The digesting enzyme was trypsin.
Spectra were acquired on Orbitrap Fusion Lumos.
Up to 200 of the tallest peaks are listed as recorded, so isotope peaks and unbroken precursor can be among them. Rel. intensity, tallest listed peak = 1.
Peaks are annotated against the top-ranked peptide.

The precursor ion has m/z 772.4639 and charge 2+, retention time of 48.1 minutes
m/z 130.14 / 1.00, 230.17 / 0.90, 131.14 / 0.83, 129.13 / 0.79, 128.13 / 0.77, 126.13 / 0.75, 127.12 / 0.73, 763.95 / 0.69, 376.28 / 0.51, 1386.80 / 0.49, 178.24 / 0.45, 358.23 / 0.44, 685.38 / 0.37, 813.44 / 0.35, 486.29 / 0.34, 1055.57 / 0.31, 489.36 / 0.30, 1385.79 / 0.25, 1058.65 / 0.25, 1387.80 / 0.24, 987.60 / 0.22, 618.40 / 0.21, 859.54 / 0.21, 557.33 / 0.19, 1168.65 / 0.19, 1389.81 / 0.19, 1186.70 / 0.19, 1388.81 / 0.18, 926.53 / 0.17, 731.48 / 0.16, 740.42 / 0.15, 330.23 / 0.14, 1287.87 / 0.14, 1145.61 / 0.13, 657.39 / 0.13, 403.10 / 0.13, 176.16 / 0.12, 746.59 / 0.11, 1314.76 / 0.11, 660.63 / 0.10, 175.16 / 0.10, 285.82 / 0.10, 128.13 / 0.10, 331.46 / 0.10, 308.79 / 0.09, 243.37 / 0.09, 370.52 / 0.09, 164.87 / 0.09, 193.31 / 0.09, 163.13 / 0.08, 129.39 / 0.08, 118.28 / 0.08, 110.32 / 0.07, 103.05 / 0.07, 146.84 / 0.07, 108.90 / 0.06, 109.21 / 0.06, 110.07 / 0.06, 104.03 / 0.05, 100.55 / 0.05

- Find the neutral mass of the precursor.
  1542.913 Da = 2 × (m/z − 1.00728).

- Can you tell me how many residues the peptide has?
  Residue count: 9.

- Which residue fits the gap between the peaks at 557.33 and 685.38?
  The distance between the peaks is 128.05, which fits the residue mass of glutamine (Q), 128.06.

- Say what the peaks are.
  reporter ion 130.14
intact tag 230.17
reporter ion 131.14
reporter ion 129.13
reporter ion 128.13
reporter ion 126.13
reporter ion 127.12
prec-17^2 763.95
y1 376.28
b1 358.23
b4 685.38
b5 813.44
b2 486.29
b7 1055.57
y2 489.36
y7 1058.65
y6 987.60
y3 618.40
y5 859.54
b3 557.33
b8 1168.65
y8 1186.70
b6 926.53
y4 731.48
a1 330.23
a4 657.39
reporter ion 128.13

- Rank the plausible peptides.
  (+229.16)-QQAQQIELK(+229.16) (near certain)

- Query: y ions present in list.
  y1, y2, y3, y4, y5, y6, y7 and y8.

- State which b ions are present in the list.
  b1, b2, b3, b4, b5, b6, b7 and b8.